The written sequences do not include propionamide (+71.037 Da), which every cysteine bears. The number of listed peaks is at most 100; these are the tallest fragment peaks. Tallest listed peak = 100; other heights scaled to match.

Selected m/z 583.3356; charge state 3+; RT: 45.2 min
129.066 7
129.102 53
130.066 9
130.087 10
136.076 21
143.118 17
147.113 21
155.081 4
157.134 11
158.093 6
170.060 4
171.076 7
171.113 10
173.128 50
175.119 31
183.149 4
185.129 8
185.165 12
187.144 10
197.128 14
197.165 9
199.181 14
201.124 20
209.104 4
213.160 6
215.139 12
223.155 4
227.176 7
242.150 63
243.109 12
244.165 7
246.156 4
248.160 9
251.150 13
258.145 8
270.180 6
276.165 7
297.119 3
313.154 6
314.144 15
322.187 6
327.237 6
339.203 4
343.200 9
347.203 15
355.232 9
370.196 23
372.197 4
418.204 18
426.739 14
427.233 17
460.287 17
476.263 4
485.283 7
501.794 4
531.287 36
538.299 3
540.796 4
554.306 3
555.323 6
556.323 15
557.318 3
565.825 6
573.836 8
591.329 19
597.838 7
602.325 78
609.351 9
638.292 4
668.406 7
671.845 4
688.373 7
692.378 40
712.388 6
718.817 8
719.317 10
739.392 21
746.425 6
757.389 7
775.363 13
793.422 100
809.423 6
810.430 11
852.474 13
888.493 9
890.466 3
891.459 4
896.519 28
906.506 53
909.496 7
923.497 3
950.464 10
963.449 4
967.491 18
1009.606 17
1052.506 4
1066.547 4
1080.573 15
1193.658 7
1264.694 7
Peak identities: 602.33 y6, 242.15 internal-ALG, 531.29 y5, 175.12 y1, 896.52 b8, 370.20 y7 2+, 739.39 y7, 418.20 y4, 967.49 y9, 427.23 internal-LNQA, 1009.61 b9, 1080.57 y10, 314.14 internal-NQA, 426.74 y8 2+, 852.47 y8, 950.46 y9-NH3, 609.35 b11 2+, 573.84 b10 2+, 668.41 b6, 688.37 y13-NH3 2+, 1264.69 y12, 1193.66 y11, 322.19 internal-LHA, 158.09 y1-NH3, 555.32 b5, 540.80 y10 2+, 246.16 y2, 339.20 b3-NH3, 538.30 b5-NH3
Best match: KLNQALLDLHALGS[Formyl]AR
Probability: 0.85
Mods: formylation on S14
Calculated mass: 1746.9741 Da
Precursor mass error: +6.2 ppm
Observed mass: 1746.985 Da
Residues the ladder does not order: K1-Q4, G13-S14

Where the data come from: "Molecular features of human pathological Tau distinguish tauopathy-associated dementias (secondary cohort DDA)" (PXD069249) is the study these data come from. Sample origin: Homo sapiens. Conditions of this sample: material: brain tissue, Brodmann area 39; extract: sarkosyl-insoluble fraction; clinical group: progressive supranuclear palsy. Enzyme used for proteolysis: trypsin. How were the spectra acquired? On Q Exactive HF, using HCD.